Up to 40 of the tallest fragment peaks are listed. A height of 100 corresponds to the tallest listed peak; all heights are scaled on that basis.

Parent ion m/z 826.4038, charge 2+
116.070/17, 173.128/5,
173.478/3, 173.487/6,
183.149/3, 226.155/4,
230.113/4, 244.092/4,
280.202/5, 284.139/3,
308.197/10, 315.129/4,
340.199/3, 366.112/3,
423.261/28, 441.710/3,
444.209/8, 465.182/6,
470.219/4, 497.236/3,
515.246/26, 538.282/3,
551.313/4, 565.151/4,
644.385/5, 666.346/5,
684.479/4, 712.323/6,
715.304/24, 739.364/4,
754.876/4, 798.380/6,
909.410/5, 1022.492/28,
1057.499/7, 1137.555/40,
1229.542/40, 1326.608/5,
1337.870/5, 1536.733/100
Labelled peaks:
| m/z | ion |
|---|---|
| 1536.73 | b15 |
| 1229.54 | b12 |
| 1137.56 | y11 |
| 423.26 | y4 |
| 1022.49 | y10-H2O |
| 515.25 | b5 |
| 116.07 | y1 |
| 308.20 | y3-H2O |
| 444.21 | b4 |
| 1057.50 | b10 |
| 798.38 | b7 |
| 1326.61 | b13 |
| 173.13 | a2 |
| 666.35 | y7 |
| 315.13 | NEA internal |
| 244.09 | NE internal |
| 230.11 | TAG internal |
| 497.24 | b5-H2O |
| 538.28 | y5 |
| 284.14 | PW internal |
Interpretation: SLNEAPWSTAGDPPIP (prob. 0.99)
Modifications: none
Formula: C74H110N18O25
Share of listed intensity explained: 77%
Protein match: YTH domain-containing family protein 1 (YTHDF1, Q9BYJ9)
Position in protein: 69-84
Protein's organism: Homo sapiens
Measured neutral mass: 1650.793 Da
Order not shown by the fragments: S1-E4, P6-W7, S8-T9, P14-I15

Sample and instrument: Sample: Homo sapiens. Recorded for this sample: run type: fraction series; strain: SK-N-MC expressing HLA-A*02:01; material: cells; health: Ewing sarcoma; treatment: untreated; extract: HLA class I peptides (bb7.2 immunoprecipitation); fraction: 5. Protease treatment was omitted before the peptides were measured. Instrument of acquisition: Orbitrap Fusion.